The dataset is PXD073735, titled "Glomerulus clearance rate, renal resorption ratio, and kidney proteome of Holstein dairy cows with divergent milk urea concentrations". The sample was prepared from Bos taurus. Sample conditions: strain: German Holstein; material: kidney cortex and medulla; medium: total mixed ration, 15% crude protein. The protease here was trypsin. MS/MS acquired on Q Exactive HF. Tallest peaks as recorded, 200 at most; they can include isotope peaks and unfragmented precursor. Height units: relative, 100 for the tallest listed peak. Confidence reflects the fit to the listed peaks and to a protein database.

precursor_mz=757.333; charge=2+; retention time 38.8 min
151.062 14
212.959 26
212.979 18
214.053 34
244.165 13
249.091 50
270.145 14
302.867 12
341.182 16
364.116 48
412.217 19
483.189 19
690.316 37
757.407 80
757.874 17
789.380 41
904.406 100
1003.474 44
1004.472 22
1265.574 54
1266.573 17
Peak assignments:
- 690.316: y6
- 789.380: y7 +V
- 904.406: y8 +D
- 1003.474: y9 +V
- 1265.574: y11 +DF
- 249.091: b2 +TM[+15.9949]
- 364.116: b3 +D
- 1004.472: y9 M+1
- 1266.573: y11 M+1
Possible sequences:
  TM[+15.9949]DFVDVNESNAR (prob. 0.99)
Chemical formula: C61H96N18O25S
Matched intensity: 59%
Bonds covered: 6 of 12
Protein: Glutamine amidotransferase-like class 1 domain-containing protein 1 (GATD1, Q29RZ1)